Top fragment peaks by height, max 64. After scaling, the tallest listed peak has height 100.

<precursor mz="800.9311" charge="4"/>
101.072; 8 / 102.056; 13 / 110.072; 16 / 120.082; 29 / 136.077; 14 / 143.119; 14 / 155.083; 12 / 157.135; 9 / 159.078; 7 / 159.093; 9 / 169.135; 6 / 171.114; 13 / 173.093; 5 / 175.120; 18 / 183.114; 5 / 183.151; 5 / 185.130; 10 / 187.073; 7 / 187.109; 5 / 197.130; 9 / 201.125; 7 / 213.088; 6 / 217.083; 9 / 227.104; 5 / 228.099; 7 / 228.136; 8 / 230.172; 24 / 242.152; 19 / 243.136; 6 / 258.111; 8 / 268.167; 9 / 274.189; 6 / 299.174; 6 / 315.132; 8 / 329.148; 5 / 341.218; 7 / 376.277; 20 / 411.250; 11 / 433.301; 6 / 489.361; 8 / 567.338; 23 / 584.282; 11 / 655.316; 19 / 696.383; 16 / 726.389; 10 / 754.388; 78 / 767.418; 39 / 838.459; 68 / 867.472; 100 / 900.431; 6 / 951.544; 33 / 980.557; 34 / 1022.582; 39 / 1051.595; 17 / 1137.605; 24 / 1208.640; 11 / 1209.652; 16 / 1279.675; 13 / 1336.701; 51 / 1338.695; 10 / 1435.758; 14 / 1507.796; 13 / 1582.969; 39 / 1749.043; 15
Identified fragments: 175.12 y1 +R, 274.19 y2 +V, 411.25 y3 +H, 567.34 y5 +GV, 696.38 y6 +E, 767.42 y7 +A, 838.46 y8 +A, 951.54 y9 +L, 1022.58 y10 +A, 1137.61 y11 +D, 1208.64 y12 +A, 1279.68 y13 +A, 1336.70 y14 +G, 1435.76 y15 +V, 584.28 b5, 655.32 b6 +A, 754.39 b7 +V, 867.47 b8 +I, 980.56 b9 +L, 1051.60 b10 +A, 1209.65 b12 +TG, 1507.80 b15-NH3, 726.39 a7, 143.12 int(AV-CO), 155.08 int(AT-H2O), 157.14 int(LA-CO), 159.08 int(TG), 171.11 int(AV), 173.09 int(AT), 185.13 int(LA), 187.07 int(DA), 213.09 int(PD), 217.08 int(SE), 228.14 int(AVG), 242.15 int(GLA), 258.11 int(AAD), 299.17 int(AVGA), 315.13 int(GAAD), 329.15 int(AADA), 341.22 int(VGLA), 102.06 imm(E), 110.07 imm(H)
Possible peptides: {"TNRPDAVILATGSEVGLAVGAADALAAEGVHVR": 0.99}
Elemental formula: C137H230N42O46
Calculated mass: 3199.6949 Da
Error: +0.1 ppm
Intensity explained: 77%
Organism: Cupriavidus necator
Order taken from the database: T1-D5, T11-G12, S13-A18, G29-V30

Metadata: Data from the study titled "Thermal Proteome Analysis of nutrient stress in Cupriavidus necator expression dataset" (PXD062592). The analysed material came from Cupriavidus necator H16. Recorded for this sample: strain: H16; material: cells. The proteins had been digested by trypsin. Instrument for these spectra: Q Exactive. The peak lists were processed by MaxQuant, which moves fragments of known charge to their 1+ m/z.